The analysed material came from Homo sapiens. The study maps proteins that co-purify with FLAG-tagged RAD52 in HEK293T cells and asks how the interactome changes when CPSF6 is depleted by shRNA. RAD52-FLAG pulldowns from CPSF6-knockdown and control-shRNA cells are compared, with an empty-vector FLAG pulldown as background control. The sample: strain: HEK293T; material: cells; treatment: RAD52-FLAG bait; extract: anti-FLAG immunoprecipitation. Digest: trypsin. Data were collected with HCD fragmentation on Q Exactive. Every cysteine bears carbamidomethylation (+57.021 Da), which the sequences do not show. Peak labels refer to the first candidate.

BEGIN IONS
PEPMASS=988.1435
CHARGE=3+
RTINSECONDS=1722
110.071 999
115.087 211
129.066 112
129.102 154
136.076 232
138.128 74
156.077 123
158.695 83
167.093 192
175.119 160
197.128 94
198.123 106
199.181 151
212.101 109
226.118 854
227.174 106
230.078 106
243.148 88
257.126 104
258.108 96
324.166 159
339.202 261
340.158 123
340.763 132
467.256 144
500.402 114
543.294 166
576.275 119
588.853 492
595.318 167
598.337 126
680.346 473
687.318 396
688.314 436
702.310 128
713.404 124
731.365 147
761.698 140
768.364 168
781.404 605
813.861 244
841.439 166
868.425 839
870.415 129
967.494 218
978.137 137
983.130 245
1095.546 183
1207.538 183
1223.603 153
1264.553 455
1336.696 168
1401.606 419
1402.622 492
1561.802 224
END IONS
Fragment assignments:
  156.077 y1 +H
  340.158 y3 +PS
  680.346 y6 +PSR
  868.425 y8 +TS
  967.494 y9 +V
  1095.546 y10 +Q
  1223.603 y11 +Q
  1336.696 y12 +L
  1561.802 y14 +PQ
  781.404 y14²⁺
  1207.538 b10
  1264.553 b11 +G
  1401.606 b12 +H
  813.861 b14²⁺ +PQ
  870.415 b15²⁺ +L
  198.123 int PQ-CO
  212.101 int PN
  226.118 int PQ
  257.126 int QQ
  339.202 int PQL
  595.318 int PQLQQ
  110.071 immonium H
  136.076 immonium Y
Likeliest peptide: YNSCRPNMALGHPQLQQVTSPSRPSH (prob. 0.90)
Mods: only the fixed ones
Formula: C124H196N42O39S2
Theoretical neutral mass: 2961.4086 Da
Share of listed intensity explained: 57%
Bond coverage: 11 of 25
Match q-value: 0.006
Organism: Homo sapiens
Measured neutral mass: 2961.409 Da
Termini: one end was not made by the enzyme